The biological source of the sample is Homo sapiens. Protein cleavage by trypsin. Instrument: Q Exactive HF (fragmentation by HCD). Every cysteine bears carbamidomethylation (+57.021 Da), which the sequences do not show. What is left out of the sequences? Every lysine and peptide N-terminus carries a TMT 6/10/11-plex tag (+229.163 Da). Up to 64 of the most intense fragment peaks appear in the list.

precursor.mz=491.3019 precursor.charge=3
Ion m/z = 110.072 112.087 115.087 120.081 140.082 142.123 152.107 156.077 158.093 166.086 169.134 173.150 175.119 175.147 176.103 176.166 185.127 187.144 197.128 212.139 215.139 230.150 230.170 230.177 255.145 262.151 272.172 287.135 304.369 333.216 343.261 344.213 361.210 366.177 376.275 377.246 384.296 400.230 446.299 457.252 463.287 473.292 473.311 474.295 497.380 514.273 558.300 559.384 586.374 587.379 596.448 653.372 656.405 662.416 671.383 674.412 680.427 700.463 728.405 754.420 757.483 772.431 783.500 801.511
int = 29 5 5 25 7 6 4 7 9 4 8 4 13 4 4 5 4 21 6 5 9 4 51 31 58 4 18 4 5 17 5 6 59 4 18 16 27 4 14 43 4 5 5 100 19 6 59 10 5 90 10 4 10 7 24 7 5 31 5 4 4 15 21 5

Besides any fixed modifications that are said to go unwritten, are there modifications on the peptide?
None.

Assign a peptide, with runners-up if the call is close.
MILLTLTGQPR (0.99)

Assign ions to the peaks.
- y1, 175.12
- y2, 272.17
- y3, 400.23
- y4, 457.25
- y5, 558.30
- y6, 671.38
- y7, 772.43
- b1, 361.21
- b2, 474.30
- b3, 587.38
- b4, 700.46
- b5, 801.51
- y1-NH3, 158.09
- y2-NH3, 255.15
- y6-H2O, 653.37
- y7-H2O, 754.42
- b5-H2O, 783.50
- a1, 333.22
- a2, 446.30
- a3, 559.38
- LT-CO internal, 187.14
- LT-H2O internal, 197.13
- LT internal, 215.14
- TGQ internal, 287.14
- imm(R-NH3), 112.09
- cleaved tag, 230.17

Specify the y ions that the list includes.
y1, y2, y3, y4, y5, y6 and y7.

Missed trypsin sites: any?
No missed sites.

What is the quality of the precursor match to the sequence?
Calculated m/z: 491.3004; error: +3.0 ppm.

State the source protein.
NADH-ubiquinone oxidoreductase chain 5 (MT-ND5, P03915), residues 426 to 436.